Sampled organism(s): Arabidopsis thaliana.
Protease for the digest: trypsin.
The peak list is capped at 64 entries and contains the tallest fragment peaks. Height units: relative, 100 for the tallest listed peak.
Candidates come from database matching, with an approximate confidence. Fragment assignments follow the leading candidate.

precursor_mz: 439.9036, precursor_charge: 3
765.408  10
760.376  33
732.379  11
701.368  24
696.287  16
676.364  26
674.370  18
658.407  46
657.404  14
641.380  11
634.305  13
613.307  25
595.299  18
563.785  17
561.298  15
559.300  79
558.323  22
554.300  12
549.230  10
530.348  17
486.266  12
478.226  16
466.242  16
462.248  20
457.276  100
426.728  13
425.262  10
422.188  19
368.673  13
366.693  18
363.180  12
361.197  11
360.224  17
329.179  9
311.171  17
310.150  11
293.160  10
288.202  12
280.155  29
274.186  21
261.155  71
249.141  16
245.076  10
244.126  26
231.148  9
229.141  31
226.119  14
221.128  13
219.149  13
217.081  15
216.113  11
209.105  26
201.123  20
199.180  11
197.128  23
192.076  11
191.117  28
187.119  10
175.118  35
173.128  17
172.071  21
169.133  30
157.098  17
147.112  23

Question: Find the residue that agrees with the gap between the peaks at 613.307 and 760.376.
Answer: Measured gap 147.069 versus residue mass 147.068: a match to phenylalanine (F).

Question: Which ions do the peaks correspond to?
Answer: y4 = 457.276, y2 = 261.155, b7 = 760.376, y4^2 = 229.141, y2-17 = 244.126, b6 = 613.307, y1 = 147.112, y5 = 558.323, b6-18 = 595.299, internal-PVN = 311.171, b2 = 157.098, y3 = 360.224, b5 = 466.242, internal-AHT = 310.150, a7 = 732.379

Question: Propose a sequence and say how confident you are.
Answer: GVAHTFFTPVNK, 0.99

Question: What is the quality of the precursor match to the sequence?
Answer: The deviation from the calculated m/z of 439.9032 is +0.9 ppm.

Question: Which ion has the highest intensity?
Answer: m/z 457.276 is y4: the last 4 residues (PVNK), charge 1+.

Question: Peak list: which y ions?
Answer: y1, y2, y3, y4 and y5.